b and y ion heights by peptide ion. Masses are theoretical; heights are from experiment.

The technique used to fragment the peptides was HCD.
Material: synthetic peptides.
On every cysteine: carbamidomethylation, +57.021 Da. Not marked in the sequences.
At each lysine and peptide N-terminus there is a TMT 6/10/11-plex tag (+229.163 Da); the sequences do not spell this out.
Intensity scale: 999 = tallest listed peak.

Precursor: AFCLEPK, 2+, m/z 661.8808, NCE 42
301.207	629	b1
376.276	220	y1
448.276	240	b2
473.328	999	y2
602.371	70	y3
608.306	350	b3
715.455	30	y4
721.390	150	b4
850.433	190	b5
875.486	30	y5
1022.554	30	y6

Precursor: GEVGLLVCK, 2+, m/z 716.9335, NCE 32
287.192	180	b1
376.276	490	y1
416.234	889	b2
515.303	509	b3
536.306	979	y2
572.324	460	b4
635.375	669	y3
685.408	859	b5
748.459	519	y4
798.492	999	b6
861.543	200	y5
897.561	699	b7
918.564	749	y6
1017.633	460	y7
1057.591	210	b8
1146.675	100	y8

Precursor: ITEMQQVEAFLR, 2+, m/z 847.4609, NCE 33
175.119	549	y1
288.203	70	y2
343.254	699	b1
435.271	60	y3
444.302	190	b2
506.309	529	y4
573.345	390	b3
635.351	50	y5
704.385	360	b4
734.420	170	y6
832.444	390	b5
862.478	160	y7
960.502	410	b6
990.537	240	y8
1059.571	210	b7
1121.577	420	y9
1188.613	400	b8
1250.620	280	y10
1259.650	230	b9
1351.667	999	y11
1406.719	160	b10
1519.803	90	b11

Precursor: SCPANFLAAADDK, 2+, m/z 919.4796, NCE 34
317.202	270	b1
376.276	999	y1
477.233	649	b2
491.303	679	y2
574.286	40	b3
606.330	180	y3
645.323	150	b4
677.367	260	y4
681.367	30	y11^2
748.404	300	y5
759.366	300	b5
761.382	40	y12^2
819.441	400	y6
906.434	340	b6
932.525	240	y7
1019.518	250	b7
1079.593	120	y8
1090.555	230	b8
1161.592	140	b9
1193.636	90	y9
1232.630	70	b10
1264.673	40	y10
1347.656	230	b11
1361.726	310	y11
1462.683	210	b12
1521.757	50	y12

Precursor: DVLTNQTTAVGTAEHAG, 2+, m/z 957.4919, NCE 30
284.135	999	y3
345.197	599	b1
413.178	220	y4
444.266	350	b2
484.215	140	y5
557.350	410	b3
585.263	100	y6
642.284	400	y7
658.397	300	b4
741.353	150	y8
772.440	230	b5
812.390	90	y9
884.457	889	b15^2
900.499	390	b6
913.437	110	y10
919.976	519	b16^2
1001.547	240	b7
1014.485	60	y11
1102.594	300	b8
1173.631	490	b9
1272.700	539	b10
1329.721	70	b11
1357.634	160	y14
1430.769	100	b12
1501.806	120	b13
1630.849	320	b14

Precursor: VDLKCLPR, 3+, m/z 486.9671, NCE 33
444.266	749	b2
457.807	250	b4^2
508.318	999	y6^2
537.823	500	b5^2
594.365	500	b6^2

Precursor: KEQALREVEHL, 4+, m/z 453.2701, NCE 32
132.102	80	y1
269.161	50	y2
294.218	10	b1^2
358.739	30	b2^2
395.589	30	b6^3
422.768	50	b3^2
438.603	60	b7^3
458.287	60	b4^2
471.626	80	b8^3
514.640	999	b9^3
560.326	240	b10^3
657.401	10	b7^2
706.935	10	b8^2
771.456	100	b9^2

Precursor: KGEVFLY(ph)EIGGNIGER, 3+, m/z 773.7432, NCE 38
175.119	280	y1
294.218	50	b1^2
304.162	40	y2
322.728	70	b2^2
361.183	140	y3
387.250	909	b3^2
436.784	619	b4^2
474.267	70	y4
510.318	999	b5^2
566.860	619	b6^2
587.428	50	b1
588.310	50	y5
644.450	20	b2
645.331	140	y6
688.375	340	b7^2
702.353	629	y7
752.896	450	b8^2
773.492	420	b3
809.438	70	b9^2
815.437	300	y8
837.949	40	b10^2
866.460	30	b11^2
872.561	140	b4
923.481	50	b12^2
944.480	220	y9
1019.629	90	b5
1073.055	40	b15^2
1132.713	30	b6
1187.509	190	y10
1300.593	90	y11
1447.662	80	y12
1732.794	20	y15